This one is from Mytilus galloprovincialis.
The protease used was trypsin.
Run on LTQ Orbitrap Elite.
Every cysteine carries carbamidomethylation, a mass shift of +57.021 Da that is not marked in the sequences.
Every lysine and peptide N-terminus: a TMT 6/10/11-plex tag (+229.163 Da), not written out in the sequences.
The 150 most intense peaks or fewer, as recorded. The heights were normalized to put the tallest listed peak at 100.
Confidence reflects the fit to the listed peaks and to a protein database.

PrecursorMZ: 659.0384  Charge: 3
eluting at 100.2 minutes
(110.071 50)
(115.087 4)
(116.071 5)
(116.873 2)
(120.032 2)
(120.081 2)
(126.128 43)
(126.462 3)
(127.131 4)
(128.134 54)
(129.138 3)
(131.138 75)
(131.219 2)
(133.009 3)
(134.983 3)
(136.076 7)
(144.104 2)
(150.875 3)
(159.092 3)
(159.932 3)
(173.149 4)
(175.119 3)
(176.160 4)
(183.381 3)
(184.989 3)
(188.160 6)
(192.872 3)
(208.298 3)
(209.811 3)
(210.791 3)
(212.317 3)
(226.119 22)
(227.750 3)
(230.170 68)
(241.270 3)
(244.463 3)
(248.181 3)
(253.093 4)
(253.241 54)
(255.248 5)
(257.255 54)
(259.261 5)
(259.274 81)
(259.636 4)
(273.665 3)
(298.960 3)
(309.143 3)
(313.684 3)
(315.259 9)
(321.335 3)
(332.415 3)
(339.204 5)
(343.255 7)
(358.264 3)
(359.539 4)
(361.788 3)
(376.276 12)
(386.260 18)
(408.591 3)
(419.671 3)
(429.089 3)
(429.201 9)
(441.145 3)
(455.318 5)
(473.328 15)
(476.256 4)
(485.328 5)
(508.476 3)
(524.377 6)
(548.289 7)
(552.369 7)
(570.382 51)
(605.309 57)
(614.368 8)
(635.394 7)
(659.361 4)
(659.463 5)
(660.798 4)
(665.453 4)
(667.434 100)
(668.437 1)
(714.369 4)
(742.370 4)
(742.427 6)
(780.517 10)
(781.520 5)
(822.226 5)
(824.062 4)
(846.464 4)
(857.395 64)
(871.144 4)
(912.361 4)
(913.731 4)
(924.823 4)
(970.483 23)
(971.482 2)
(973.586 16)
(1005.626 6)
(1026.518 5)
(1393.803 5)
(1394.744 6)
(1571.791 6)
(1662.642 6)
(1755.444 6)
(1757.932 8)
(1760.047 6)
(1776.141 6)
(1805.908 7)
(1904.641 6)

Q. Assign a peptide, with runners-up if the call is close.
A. SSGSGHDLPQLPPKP - near certain

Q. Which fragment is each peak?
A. Imm-H (110.071) | y1+ (116.071) | reporter (126.128) | reporter (127.131) | reporter (128.134) | reporter (129.138) | reporter (131.138) | intact tag (230.170) | int LPQ (339.204) | b7++ (429.201) | y2-H2O+ (455.318) | y2+ (473.328) | b4+ (548.289) | y3-H2O+ (552.369) | y3+ (570.382) | b5+ (605.309) | int LPPK (665.453) | y4+ (667.434) | y4+ iso1 (668.437) | a6+ (714.369) | b6+ (742.370) | y5+ (780.517) | y5+ iso1 (781.520) | b7+ (857.395) | b8+ (970.483) | b8+ iso1 (971.482) | y7+ (1005.626)

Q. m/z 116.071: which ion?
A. m/z 116.071 represents y1+, namely the last residue (P), charge 1+.

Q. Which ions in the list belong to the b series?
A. b4, b5, b6, b7 and b8.

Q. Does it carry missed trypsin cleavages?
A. The peptide contains none.